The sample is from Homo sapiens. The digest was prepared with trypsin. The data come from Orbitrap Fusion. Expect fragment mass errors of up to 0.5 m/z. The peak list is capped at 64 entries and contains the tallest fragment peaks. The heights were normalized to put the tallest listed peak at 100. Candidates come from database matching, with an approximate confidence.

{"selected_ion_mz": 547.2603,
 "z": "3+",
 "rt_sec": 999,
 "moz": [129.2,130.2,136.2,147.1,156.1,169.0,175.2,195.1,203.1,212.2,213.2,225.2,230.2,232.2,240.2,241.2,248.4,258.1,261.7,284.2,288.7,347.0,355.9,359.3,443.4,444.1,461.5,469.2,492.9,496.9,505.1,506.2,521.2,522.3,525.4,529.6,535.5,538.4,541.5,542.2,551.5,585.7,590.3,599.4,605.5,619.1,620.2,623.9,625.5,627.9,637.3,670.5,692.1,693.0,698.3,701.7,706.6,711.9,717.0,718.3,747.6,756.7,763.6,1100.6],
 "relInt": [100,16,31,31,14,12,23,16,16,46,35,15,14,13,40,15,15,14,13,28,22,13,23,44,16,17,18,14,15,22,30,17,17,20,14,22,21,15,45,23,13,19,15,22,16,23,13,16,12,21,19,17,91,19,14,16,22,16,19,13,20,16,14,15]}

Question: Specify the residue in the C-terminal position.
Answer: Lysine (K).

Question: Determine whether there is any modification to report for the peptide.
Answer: No, there is none to report.

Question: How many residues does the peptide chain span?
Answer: Residue count: 13.

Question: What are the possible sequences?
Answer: KEMEERMSLEETK (confidence 99%)

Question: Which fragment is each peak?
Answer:
m/z 147.1: y1
m/z 692.1: y11²⁺
m/z 756.7: y12²⁺
m/z 258.1: b2
m/z 195.1: b3²⁺
m/z 240.2: b2-H2O
m/z 230.2: a2 or y2-H2O
m/z 747.6: b12²⁺ or y12-H2O²⁺
m/z 541.5: parent-H2O³⁺

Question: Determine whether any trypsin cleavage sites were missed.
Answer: The enzyme failed to cut after K1 and R6, giving a count of 2.

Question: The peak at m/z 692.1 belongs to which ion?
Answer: The ion y11²⁺ accounts for m/z 692.1: the last 11 residues (MEERMSLEETK), charge 2+.

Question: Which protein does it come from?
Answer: G protein pathway suppressor 2 (GPS2, Q13227), residues 54 to 66.